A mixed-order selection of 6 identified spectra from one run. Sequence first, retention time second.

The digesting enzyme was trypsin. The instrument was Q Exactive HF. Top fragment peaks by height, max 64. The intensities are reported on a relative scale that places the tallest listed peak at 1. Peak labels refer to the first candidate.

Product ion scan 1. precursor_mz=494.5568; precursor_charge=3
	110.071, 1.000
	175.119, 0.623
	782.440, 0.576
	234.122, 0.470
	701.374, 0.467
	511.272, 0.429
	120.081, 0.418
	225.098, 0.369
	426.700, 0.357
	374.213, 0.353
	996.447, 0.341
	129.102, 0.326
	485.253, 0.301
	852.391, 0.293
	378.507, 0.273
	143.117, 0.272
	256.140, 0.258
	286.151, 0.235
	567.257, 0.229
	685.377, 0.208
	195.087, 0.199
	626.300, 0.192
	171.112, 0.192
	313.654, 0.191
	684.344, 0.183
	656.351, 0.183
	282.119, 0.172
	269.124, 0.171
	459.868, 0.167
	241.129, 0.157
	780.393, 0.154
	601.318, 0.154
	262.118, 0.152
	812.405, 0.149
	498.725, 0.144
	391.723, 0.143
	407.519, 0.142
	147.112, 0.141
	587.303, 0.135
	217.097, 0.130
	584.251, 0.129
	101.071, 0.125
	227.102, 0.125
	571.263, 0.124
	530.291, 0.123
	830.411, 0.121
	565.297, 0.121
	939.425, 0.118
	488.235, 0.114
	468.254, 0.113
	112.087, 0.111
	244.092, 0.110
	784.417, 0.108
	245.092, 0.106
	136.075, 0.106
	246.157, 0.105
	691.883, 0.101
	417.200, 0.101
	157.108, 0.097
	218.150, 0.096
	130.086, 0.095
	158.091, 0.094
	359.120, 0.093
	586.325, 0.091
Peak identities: 101.071 -> Imm-Q | 110.071 -> Imm-H | 112.087 -> Imm-R-NH3 | 120.081 -> Imm-F | 157.108 -> y1-H2O | 158.091 -> y1-NH3 | 175.119 -> y1 | 195.087 -> int. HG | 225.098 -> int. SH | 227.102 -> int. PE | 234.122 -> a2 | 245.092 -> b2-NH3 | 246.157 -> y2 | 256.140 -> y4++ | 262.118 -> b2 | 282.119 -> int. SHG | 313.654 -> y5++ | 374.213 -> y3 | 378.507 -> y10+++ | 407.519 -> y11+++ | 426.700 -> y7++ | 498.725 -> y9++ | 511.272 -> y4 | 567.257 -> y10++ | 626.300 -> y5 | 852.391 -> y7 | 939.425 -> y8 | 996.447 -> y9
Top hit: NFSHGSPEDHQAR
How sure: almost certain, 99%
Elution time: 19.2 minutes

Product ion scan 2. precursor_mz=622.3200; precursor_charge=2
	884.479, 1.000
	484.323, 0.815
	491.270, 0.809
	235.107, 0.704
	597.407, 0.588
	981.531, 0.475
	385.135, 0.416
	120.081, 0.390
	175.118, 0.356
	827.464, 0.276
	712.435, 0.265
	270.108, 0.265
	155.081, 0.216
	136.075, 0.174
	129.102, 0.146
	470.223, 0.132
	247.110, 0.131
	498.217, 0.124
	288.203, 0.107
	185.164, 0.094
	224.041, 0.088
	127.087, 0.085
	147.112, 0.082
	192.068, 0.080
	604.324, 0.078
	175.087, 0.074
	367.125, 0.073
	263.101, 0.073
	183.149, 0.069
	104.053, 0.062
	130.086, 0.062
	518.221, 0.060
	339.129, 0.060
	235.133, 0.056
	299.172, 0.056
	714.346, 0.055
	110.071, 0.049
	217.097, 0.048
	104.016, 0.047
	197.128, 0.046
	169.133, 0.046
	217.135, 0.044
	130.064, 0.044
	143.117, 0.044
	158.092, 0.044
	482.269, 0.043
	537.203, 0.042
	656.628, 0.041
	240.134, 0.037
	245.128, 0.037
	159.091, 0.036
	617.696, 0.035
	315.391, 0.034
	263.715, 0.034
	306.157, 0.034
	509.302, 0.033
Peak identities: 120.081 -> Imm-F | 127.087 -> int. PG-CO | 155.081 -> int. PG | 158.092 -> y1-NH3 | 169.133 -> int. PV-CO | 175.118 -> y1 | 197.128 -> int. PV | 235.107 -> a2 | 245.128 -> int. FP | 263.101 -> b2 | 270.108 -> int. PGD | 288.203 -> y2 | 385.135 -> int. PGDD | 482.269 -> y9-H2O++ | 484.323 -> y4 | 491.270 -> y9++ | 498.217 -> int. PGDDL | 597.407 -> y5 | 712.435 -> y6 | 827.464 -> y7 | 884.479 -> y8 | 981.531 -> y9
Top hit: DFPGDDLPVIR
How sure: almost certain, 99%
Elution time: 48.2 minutes

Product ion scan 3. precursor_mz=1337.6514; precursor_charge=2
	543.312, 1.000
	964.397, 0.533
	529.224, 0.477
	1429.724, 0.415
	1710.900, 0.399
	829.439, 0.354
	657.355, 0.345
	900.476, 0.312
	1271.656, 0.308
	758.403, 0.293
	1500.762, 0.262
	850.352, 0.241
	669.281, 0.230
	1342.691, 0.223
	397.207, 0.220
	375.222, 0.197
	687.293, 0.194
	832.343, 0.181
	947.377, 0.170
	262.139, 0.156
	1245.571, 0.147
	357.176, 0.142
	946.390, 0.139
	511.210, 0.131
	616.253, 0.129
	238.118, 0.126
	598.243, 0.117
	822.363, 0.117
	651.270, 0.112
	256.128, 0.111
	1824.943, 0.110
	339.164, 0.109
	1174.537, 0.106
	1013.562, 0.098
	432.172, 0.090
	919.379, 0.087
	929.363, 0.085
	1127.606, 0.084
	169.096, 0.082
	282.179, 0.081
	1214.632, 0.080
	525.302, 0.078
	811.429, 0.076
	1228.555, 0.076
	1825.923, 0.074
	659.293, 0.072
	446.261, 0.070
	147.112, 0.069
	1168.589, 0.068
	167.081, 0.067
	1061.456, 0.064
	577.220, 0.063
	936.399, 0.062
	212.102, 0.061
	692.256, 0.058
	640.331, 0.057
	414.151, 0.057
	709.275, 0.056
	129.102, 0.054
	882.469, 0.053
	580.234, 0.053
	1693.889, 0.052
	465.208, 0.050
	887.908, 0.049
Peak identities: 129.102 -> y1-H2O | 147.112 -> y1 | 167.081 -> b2-H2O | 169.096 -> int. PA | 212.102 -> int. NP | 238.118 -> b3-H2O | 256.128 -> b3 | 262.139 -> y2 | 282.179 -> int. PLA | 339.164 -> b4-H2O | 357.176 -> b4 | 375.222 -> y3 | 397.207 -> int. PALD | 446.261 -> y4 | 511.210 -> b6-H2O | 525.302 -> y5-H2O | 529.224 -> b6 | 543.312 -> y5 | 598.243 -> b7-H2O | 616.253 -> b7 | 640.331 -> y6-NH3 | 657.355 -> y6 | 669.281 -> b8-H2O | 687.293 -> b8 | 758.403 -> y7 | 811.429 -> y8-H2O | 822.363 -> a9 | 829.439 -> y8 | 832.343 -> b9-H2O | 850.352 -> b9 | 882.469 -> y9-H2O | 900.476 -> y9 | 936.399 -> a10 | 946.390 -> b10-H2O | 947.377 -> b10-NH3 | 964.397 -> b10 | 1013.562 -> y10 | 1061.456 -> b11 | 1127.606 -> y11 | 1174.537 -> b12 | 1214.632 -> y12 | 1228.555 -> b13-NH3 | 1245.571 -> b13 | 1271.656 -> y13 | 1342.691 -> y14 | 1429.724 -> y15 | 1500.762 -> y16 | 1710.900 -> y18 | 1824.943 -> y19
Top hit: PSATGDSAYNPLASAGSNLAATNPALDK
How sure: almost certain, 99%
Elution time: 44.3 minutes

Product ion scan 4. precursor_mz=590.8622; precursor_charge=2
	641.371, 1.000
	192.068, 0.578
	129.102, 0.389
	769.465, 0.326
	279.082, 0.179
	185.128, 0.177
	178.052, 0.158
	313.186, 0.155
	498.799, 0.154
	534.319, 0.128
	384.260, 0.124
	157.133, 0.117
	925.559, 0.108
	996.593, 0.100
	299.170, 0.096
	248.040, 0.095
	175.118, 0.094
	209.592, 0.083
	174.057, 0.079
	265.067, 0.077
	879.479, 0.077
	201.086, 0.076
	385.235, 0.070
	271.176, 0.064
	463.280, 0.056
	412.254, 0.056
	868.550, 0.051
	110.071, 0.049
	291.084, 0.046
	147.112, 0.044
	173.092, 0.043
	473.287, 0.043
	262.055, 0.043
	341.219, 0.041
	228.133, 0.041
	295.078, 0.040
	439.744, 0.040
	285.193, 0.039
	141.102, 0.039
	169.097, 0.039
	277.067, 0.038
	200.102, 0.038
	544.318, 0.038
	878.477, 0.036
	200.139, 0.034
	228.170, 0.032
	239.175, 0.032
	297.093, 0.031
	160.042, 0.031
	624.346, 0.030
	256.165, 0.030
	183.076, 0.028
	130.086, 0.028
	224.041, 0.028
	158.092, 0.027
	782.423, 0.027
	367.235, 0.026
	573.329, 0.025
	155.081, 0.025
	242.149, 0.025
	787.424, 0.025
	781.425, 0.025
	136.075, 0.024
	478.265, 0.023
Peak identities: 141.102 -> int. PA-CO | 157.133 -> a2 | 158.092 -> y1-NH3 | 169.097 -> int. PA | 175.118 -> y1 | 185.128 -> b2 | 200.102 -> int. AAG | 228.133 -> int. AGV | 228.170 -> a3 | 242.149 -> int. AGL | 256.165 -> b3 | 285.193 -> a4 | 299.170 -> int. AAGV | 313.186 -> b4 | 384.260 -> a5 | 385.235 -> y8++ | 412.254 -> b5 | 463.280 -> y10++ | 498.799 -> y11++ | 534.319 -> y12++ | 544.318 -> y6 | 624.346 -> y7-NH3 | 641.371 -> y7 | 769.465 -> y8 | 925.559 -> y10 | 996.593 -> y11
Top hit: LAAGVKPAGLGAR
How sure: almost certain, 99%
Elution time: 27.8 minutes

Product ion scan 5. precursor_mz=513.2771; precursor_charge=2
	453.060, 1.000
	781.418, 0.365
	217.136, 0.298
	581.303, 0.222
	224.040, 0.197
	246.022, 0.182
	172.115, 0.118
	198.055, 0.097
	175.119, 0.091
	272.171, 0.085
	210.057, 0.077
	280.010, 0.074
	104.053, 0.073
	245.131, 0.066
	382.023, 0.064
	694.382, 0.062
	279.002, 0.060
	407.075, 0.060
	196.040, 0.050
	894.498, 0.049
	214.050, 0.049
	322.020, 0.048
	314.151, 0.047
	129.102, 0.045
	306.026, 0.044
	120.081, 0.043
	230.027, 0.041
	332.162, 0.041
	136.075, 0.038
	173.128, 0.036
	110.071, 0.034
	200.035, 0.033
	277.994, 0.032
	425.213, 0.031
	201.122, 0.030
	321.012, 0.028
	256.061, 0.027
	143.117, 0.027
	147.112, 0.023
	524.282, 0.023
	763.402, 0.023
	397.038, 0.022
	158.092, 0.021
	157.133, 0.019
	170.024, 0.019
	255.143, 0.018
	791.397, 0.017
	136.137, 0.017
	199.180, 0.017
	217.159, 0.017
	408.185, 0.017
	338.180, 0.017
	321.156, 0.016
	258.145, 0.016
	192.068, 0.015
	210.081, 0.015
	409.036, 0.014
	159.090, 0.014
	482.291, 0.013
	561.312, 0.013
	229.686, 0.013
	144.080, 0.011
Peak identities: 104.053 -> Imm-M | 136.075 -> Imm-Y | 158.092 -> y1-NH3 | 175.119 -> y1 | 217.136 -> a2 | 245.131 -> b2 | 258.145 -> int. SLG | 314.151 -> b3-H2O | 321.156 -> y2-NH3 | 332.162 -> b3 | 338.180 -> y2 | 408.185 -> y3-NH3 | 425.213 -> y3 | 524.282 -> y4 | 581.303 -> y5 | 694.382 -> y6 | 763.402 -> y7-H2O | 781.418 -> y7 | 894.498 -> y8
Top hit: MLSLGVSYR
How sure: almost certain, 99%
Elution time: 38.5 minutes

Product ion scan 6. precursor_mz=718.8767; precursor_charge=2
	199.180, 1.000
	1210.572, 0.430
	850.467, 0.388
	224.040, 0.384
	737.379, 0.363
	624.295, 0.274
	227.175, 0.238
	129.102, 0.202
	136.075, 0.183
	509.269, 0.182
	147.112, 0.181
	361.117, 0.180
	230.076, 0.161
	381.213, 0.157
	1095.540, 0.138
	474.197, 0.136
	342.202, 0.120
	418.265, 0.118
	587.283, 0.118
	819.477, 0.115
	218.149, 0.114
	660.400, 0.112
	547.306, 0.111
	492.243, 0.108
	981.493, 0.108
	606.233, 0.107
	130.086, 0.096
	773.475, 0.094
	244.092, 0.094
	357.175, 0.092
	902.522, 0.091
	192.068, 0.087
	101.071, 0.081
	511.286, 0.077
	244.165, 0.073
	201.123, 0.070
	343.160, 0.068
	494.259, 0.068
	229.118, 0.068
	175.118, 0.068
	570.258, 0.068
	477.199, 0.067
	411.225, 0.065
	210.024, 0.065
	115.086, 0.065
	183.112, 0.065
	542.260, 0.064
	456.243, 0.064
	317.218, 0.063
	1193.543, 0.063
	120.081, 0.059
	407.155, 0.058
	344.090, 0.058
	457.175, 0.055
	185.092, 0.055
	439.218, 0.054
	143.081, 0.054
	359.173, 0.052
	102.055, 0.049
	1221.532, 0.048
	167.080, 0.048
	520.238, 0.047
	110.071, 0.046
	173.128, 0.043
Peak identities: 101.071 -> Imm-Q | 129.102 -> y1-H2O | 130.086 -> y1-NH3 | 136.075 -> Imm-Y | 147.112 -> y1 | 199.180 -> a2 | 201.123 -> y2-NH3 | 218.149 -> y2 | 227.175 -> b2 | 229.118 -> int. ID | 230.076 -> int. DN | 244.092 -> int. DQ | 342.202 -> b3 | 343.160 -> int. IDN | 357.175 -> int. LDQ | 359.173 -> int. NML | 361.117 -> int. DNM | 381.213 -> y3 | 407.155 -> int. DQY | 439.218 -> b4-NH3 | 456.243 -> b4 | 474.197 -> int. IDNM | 492.243 -> y4-NH3 | 509.269 -> y4 | 520.238 -> int. LDQY | 570.258 -> b5-NH3 | 587.283 -> b5 | 624.295 -> y5 | 737.379 -> y6 | 850.467 -> y7 | 981.493 -> y8 | 1095.540 -> y9 | 1193.543 -> y10-NH3 | 1210.572 -> y10
Top hit: LIDNMLLDQYAK
How sure: almost certain, 99%
Elution time: 46.8 minutes